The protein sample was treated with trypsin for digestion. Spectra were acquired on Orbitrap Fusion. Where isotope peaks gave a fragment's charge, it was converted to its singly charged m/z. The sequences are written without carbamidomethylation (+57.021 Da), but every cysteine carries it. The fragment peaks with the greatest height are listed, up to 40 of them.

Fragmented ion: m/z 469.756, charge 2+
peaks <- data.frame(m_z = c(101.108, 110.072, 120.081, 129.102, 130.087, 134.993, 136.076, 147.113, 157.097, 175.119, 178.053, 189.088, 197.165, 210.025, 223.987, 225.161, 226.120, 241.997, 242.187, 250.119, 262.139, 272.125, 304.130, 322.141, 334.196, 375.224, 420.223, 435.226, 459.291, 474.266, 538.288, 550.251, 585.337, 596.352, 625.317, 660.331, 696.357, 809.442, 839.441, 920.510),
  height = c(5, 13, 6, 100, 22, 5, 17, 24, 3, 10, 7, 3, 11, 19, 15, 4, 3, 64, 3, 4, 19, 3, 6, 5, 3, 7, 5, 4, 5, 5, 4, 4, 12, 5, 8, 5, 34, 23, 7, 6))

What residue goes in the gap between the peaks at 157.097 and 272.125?
The spacing comes out at 115.028. That corresponds to aspartate (D), residue mass 115.027.

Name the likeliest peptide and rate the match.
#1 VGDAHAAGLK | 99%

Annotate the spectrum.
129.10  a2
147.11  y1
130.09  y1-NH3
110.07  Imm-H
839.44  y9
420.22  y9++
596.35  y6
101.11  Imm-K
459.29  y5
157.10  b2
272.13  b3
242.19  y2-H2O
334.20  y7++

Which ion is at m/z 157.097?
The peak at m/z 157.097 belongs to b2, i.e. the first 2 residues (VG), charge 1+.